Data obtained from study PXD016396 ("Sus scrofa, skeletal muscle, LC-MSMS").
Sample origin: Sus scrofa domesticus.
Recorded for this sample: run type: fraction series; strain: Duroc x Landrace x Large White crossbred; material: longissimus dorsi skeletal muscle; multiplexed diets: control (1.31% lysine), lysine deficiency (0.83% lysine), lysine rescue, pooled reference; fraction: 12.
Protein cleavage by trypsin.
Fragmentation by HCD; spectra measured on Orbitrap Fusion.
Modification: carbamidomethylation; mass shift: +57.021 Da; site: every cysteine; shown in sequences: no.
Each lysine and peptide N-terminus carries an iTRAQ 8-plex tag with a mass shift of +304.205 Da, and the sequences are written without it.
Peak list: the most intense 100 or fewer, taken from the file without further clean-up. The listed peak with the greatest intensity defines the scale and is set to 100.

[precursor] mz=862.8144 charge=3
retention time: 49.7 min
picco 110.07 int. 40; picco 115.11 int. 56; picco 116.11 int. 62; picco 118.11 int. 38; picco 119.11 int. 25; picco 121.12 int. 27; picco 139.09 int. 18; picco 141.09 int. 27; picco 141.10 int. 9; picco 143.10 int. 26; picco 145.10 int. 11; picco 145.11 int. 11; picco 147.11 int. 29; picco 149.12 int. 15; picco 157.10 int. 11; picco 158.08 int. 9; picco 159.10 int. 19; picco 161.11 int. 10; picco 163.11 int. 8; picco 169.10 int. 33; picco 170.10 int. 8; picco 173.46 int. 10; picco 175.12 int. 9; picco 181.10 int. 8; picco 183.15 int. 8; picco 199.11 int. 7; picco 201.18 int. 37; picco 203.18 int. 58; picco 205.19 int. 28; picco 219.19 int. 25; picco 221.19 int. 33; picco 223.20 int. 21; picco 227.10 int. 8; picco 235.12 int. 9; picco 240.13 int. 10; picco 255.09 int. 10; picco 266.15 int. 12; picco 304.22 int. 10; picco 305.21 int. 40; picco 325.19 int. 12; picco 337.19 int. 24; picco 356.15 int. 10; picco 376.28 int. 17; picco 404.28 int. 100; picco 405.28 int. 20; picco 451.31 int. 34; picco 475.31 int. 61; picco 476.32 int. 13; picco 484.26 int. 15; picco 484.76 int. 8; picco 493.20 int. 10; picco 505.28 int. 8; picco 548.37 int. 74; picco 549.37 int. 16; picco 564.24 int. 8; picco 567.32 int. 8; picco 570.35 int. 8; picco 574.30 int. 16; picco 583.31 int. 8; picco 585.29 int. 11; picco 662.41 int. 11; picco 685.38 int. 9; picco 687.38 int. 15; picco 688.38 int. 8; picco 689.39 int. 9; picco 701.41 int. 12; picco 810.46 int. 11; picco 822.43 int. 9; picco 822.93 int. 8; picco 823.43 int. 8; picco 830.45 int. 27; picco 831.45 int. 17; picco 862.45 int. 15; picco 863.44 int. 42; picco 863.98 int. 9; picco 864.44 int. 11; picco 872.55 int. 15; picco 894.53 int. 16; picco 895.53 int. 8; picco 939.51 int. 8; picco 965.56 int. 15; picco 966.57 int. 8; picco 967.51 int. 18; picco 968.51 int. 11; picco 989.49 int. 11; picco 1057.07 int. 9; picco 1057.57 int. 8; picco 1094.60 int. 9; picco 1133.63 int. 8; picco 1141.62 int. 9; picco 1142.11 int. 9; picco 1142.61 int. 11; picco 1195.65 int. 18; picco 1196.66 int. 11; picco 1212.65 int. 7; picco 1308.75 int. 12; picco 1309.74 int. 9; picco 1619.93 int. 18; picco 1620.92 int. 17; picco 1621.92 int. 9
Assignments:
b1 404.28
y2 548.37
reporter ion 116.11
b2 475.31
reporter ion 115.11
H immonium 110.07
reporter ion 118.11
y1 451.31
reporter ion 121.12
b5 830.45
reporter ion 119.11
b1 iso1 405.28
b6 967.51
y12 1619.93
y8 1195.65
a1 376.28
y12 iso1 1620.92
b5 iso1 831.45
y2 iso1 549.37
b8-H2O++ 574.30
y5 872.55
b6++ 484.26
b10-H2O++ 687.38
b2 iso1 476.32
int(PLN) 325.19
y9 1308.75
b4 701.41
b6 iso1 968.51
y8 iso1 1196.66
y12++ 810.46
y3 662.41
int(PEE) 356.15
int(PEEH) 493.20
y9 iso1 1309.74
y7 1094.60
y12 iso2 1621.92
b12++ 822.43
b12++ iso1 822.93
b8++ 583.31
b6++ iso1 484.76
b12++ iso2 823.43
a6 939.51
Suggested sequence: VAPEEHPTLLTEAPLNPK and a sodium ion in place of a proton (+21.982 Da), position not fixed by the fragments
Estimated confidence: strong, 90%
Precursor neutral mass: 2585.421 Da